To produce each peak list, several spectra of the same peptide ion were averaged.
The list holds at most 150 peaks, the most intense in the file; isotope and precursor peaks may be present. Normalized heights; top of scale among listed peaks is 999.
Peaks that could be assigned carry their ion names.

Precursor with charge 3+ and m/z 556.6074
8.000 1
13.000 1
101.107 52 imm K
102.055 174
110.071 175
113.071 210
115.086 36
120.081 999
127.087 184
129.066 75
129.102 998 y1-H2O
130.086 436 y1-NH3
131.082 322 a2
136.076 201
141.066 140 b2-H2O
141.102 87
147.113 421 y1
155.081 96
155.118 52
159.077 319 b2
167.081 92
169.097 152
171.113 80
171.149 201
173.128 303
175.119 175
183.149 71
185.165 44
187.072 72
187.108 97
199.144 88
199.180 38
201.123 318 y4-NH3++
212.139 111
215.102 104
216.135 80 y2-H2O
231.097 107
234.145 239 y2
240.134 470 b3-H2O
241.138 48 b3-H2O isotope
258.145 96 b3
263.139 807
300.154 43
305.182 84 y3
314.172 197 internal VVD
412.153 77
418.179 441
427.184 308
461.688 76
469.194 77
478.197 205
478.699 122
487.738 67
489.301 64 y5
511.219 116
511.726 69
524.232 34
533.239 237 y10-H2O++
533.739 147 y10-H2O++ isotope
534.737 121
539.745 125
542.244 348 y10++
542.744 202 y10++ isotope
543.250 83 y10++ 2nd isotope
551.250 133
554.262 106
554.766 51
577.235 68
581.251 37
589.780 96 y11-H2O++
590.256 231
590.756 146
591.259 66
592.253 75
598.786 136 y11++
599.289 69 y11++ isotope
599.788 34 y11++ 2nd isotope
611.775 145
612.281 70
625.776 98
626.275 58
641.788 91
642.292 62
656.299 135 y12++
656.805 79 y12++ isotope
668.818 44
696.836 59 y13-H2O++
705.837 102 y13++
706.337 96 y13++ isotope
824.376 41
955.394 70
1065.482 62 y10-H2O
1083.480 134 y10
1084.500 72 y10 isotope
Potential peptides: {"GTVVDIPALC[Carbamidomethyl]DALASK, carrying a potassium ion in place of a proton (+37.956 Da) at an undetermined site": 0.99}
Protein match: D-3-phosphoglycerate dehydrogenase (serA, P0A9T0)

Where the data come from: The biological source of the sample is Escherichia coli. Fragment ions were generated by HCD.